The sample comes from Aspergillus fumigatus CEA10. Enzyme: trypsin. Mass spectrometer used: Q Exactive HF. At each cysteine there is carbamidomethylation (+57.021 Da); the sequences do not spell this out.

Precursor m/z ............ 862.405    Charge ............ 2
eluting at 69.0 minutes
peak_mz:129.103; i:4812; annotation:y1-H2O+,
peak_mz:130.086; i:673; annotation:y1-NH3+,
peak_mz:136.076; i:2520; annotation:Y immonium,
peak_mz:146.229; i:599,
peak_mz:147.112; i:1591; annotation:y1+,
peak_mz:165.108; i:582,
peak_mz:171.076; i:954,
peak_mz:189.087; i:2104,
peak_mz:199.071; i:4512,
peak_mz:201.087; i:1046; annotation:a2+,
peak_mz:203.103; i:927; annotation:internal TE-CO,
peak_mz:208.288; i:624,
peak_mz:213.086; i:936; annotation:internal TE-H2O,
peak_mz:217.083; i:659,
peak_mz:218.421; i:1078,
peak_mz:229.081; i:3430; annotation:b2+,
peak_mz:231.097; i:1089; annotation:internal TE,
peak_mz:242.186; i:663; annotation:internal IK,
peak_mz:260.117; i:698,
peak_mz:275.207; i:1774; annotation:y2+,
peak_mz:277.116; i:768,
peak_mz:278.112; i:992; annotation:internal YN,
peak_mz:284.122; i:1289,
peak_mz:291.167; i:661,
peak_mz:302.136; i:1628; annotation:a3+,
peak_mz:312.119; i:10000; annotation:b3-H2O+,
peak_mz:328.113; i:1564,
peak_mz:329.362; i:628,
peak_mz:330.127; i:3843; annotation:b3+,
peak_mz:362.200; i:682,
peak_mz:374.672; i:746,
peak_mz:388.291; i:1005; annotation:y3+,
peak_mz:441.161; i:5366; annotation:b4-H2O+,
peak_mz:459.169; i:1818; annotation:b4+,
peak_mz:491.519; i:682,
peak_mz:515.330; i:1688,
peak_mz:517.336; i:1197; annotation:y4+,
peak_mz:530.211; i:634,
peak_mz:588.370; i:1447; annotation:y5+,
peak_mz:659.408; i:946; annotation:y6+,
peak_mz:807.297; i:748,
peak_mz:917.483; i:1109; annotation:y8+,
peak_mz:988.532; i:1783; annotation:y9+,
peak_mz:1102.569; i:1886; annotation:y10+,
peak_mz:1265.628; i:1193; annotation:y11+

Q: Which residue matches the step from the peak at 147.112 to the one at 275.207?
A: Peak-to-peak difference 128.095; matches lysine (K), residue mass 128.095.

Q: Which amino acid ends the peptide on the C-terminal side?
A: Lysine, symbol K.

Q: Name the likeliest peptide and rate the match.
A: [Acetyl]-ADTEYNAEEAAEIKK
Probability: 0.99
Not ruled out: n/a

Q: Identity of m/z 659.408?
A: You are looking at y6+ at m/z 659.408, which corresponds to the last 6 residues (AAEIKK), charge 1+.